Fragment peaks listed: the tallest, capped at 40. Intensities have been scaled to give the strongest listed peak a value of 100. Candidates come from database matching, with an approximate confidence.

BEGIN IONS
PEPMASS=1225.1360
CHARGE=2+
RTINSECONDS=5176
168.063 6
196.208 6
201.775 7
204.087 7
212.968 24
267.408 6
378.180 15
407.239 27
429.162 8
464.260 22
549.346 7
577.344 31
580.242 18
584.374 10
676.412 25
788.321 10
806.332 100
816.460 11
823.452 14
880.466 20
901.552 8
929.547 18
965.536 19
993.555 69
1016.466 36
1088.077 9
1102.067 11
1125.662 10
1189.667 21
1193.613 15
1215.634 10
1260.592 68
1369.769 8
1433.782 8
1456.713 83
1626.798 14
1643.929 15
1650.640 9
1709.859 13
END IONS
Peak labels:
378.180  y3
407.239  b4
429.162  int PESD
464.260  b5
549.346  a6
577.344  b6
580.242  y5
676.412  b7
788.321  y7-H2O
806.332  y7
823.452  b8
880.466  b9
929.547  b10-CH4SO
993.555  b10
1016.466  y9
1189.667  b12
1260.592  y11
1433.782  b14
1456.713  y13
1626.798  y15
1643.929  b16
1709.859  y16-CH4SO
Proposed sequence: AVVHGIVM[Oxidation]GIPVPFPIPESDGC[Propionamide]K
Certainty: 99%
Lower-ranked matches: -
Mods: oxidation on M8 and propionamide on C22; Chemical formula: C111H177N27O31S2; Calculated monoisotopic mass: 2448.2545 Da; Error: +1.2 ppm; Protein match: NPC intracellular cholesterol transporter 2 (NPC2, P79345); Protein positions: 72-94; Protein's organism: Bos taurus; Order not fixed by the main ion series: A1-H4, P11-V12, P13-F14, P15-I16, P17-E18, S19-D20, G21-K23

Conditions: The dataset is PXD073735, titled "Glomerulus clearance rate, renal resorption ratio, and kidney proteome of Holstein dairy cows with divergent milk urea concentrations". The origin of the sample is Bos taurus. Sample conditions: strain: German Holstein; material: kidney cortex and medulla; medium: total mixed ration, 15% crude protein. Cleavage enzyme: trypsin. The instrument was Q Exactive HF.